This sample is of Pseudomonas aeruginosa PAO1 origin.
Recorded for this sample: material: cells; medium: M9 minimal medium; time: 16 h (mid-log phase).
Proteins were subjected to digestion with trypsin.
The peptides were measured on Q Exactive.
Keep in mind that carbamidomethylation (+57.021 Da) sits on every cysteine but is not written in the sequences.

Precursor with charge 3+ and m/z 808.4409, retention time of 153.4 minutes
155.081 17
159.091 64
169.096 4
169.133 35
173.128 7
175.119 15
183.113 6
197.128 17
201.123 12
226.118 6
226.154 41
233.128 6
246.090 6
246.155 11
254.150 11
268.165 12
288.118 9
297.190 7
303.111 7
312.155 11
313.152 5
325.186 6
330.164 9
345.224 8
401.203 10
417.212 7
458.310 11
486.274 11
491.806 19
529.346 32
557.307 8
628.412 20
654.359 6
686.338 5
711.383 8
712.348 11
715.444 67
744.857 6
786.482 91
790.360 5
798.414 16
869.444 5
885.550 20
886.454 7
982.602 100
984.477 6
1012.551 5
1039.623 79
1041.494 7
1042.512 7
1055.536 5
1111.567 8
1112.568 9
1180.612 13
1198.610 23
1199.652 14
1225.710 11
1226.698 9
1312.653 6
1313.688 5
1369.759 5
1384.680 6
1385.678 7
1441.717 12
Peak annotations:
  175.12 y1
  246.16 y2
  345.22 y3
  458.31 y4
  529.35 y5
  628.41 y6
  715.44 y7
  786.48 y8
  885.55 y9
  982.60 y10
  491.81 y10²⁺
  1039.62 y11
  1225.71 y12
  1369.76 y14
  201.12 b2
  330.16 b3
  401.20 b4
  1111.57 b11
  1198.61 b12
  1384.68 b13
  1441.72 b14
  183.11 b2-H2O
  312.16 b3-H2O
  869.44 b8-NH3
  712.35 b14-H2O²⁺
  173.13 a2
  155.08 GP internal
  169.10 AP internal
  169.13 PV-CO internal
  197.13 PV internal
  226.12 PAG internal
  226.15 PK internal
  254.15 GPV internal
  268.17 PVA internal
  288.12 SEA internal
  297.19 APK internal
  313.15 PAGS internal
  325.19 GPVA internal
  486.27 PKPY internal
  654.36 PKPYPA internal
  159.09 W immonium
  1112.57 b11+i
  1385.68 b13+i
Call: LSEAPKPYPAGSWGPVASVALVAR (prob. 99%)
PTMs: none | Monoisotopic mass: 2422.3009 Da | Matched intensity: 85% | Precursor neutral mass: 2422.301 Da